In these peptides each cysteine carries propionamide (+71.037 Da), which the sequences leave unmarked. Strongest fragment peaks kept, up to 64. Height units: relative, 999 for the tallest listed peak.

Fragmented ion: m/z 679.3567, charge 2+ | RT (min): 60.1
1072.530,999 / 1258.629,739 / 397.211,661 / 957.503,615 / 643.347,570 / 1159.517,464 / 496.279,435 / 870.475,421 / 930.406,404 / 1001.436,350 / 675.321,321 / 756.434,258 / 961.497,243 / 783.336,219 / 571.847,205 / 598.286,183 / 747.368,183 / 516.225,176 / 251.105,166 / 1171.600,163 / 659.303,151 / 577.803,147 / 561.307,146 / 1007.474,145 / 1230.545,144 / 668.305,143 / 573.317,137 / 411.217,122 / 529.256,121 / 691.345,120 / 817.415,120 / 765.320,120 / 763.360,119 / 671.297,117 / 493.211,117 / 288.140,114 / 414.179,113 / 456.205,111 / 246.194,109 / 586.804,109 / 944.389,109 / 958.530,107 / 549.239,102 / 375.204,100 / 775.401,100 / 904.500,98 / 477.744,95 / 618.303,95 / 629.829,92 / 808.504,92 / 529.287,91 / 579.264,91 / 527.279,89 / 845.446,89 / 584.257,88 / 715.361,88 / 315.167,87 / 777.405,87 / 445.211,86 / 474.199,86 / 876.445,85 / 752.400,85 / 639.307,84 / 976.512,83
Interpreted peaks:
397.211	y3 +YSK
496.279	y4 +V
643.347	y5 +F
756.434	y6 +L
870.475	y7 +N
957.503	y8 +S
1072.530	y9 +D
1171.600	y10 +V
1258.629	y11 +S
629.829	y11++
715.361	b7
961.497	b9 +FV
584.257	b6-H2O
251.105	internal YS
315.167	internal SNL
375.204	internal NLF
Possible sequences:
  VSVDSNLFVYSK: 0.99
Monoisotopic mass: 1356.6925 Da
Backbone bonds with an ion: 9 of 11
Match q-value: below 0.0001

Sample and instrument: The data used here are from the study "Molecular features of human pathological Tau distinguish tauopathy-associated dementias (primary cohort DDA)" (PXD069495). This one is from Homo sapiens. Sample conditions: material: cerebral cortex; clinical group: Alzheimer disease; extract: sarkosyl-insoluble fraction. Proteins were proteolysed with trypsin. The mass spectrometer used for acquisition was timsTOF Pro.